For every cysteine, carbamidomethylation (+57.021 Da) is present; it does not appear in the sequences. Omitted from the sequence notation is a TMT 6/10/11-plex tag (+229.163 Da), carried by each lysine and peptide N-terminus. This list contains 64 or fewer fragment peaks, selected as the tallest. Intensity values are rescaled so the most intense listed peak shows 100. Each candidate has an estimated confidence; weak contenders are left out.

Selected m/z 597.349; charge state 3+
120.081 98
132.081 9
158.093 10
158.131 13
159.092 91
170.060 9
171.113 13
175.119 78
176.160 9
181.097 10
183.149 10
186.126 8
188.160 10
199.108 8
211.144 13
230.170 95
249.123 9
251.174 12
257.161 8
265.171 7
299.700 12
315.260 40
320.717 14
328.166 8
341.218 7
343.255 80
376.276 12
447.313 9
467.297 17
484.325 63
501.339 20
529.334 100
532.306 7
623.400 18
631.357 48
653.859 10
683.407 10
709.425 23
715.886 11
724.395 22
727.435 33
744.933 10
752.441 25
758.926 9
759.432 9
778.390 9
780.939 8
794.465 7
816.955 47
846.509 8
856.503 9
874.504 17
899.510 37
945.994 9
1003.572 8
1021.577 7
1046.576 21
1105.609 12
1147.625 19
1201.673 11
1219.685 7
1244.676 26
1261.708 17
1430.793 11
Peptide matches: {"LWPTFFERPLVR": "very strong"}
Molecular formula: C85[13C]4H133N20[15N]O18 | Backbone bonds with an ion: 9 of 11 | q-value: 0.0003 | Protein match: Aldo-keto reductase family 1 member B10 (AKR1B10, O60218) | Position in protein: 79-90 | Protein's organism: Homo sapiens | Order not fixed by the main ion series: P3-T4, P9-L10
Fragment assignments: [(120.081, "imm(F)"), (158.093, "y1-NH3"), (159.092, "imm(W)"), (171.113, "internal-PT-CO"), (175.119, "y1"), (181.097, "internal-PT-H2O"), (183.149, "internal-PL-CO"), (199.108, "internal-PT"), (211.144, "internal-PL"), (230.170, "intact tag"), (249.123, "internal-TF"), (257.161, "y2-NH3"), (315.260, "a1"), (320.717, "y5^2+"), (343.255, "b1"), (467.297, "y4-NH3"), (484.325, "y4"), (501.339, "a2"), (529.334, "b2"), (532.306, "y8^2+"), (623.400, "y5-NH3"), (631.357, "y10^2+"), (653.859, "b8^2+"), (709.425, "b4-H2O"), (715.886, "y11-NH3^2+"), (724.395, "y11^2+"), (727.435, "b4"), (752.441, "y6-NH3"), (758.926, "b10^2+"), (759.432, "b10^2+ 13C"), (778.390, "internal-PTFFER"), (846.509, "a5"), (874.504, "b5"), (899.510, "y7-NH3"), (1021.577, "b6"), (1046.576, "y8-NH3"), (1147.625, "y9-NH3"), (1244.676, "y10-NH3"), (1261.708, "y10")]

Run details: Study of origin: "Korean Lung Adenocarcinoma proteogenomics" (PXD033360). The sample was sourced from Homo sapiens. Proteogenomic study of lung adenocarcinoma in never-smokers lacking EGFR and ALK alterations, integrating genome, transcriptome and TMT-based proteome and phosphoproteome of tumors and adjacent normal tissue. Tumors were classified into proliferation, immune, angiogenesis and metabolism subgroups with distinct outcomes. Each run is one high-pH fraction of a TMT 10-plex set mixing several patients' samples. Conditions of this sample: material: lung tissue; clinical group: never-smoker lung adenocarcinoma without EGFR or ALK alteration; extract: tryptic peptides, high-pH reversed-phase fraction, global proteome; fraction: 8. Protease used: trypsin. Run on Q Exactive, fragmented with HCD.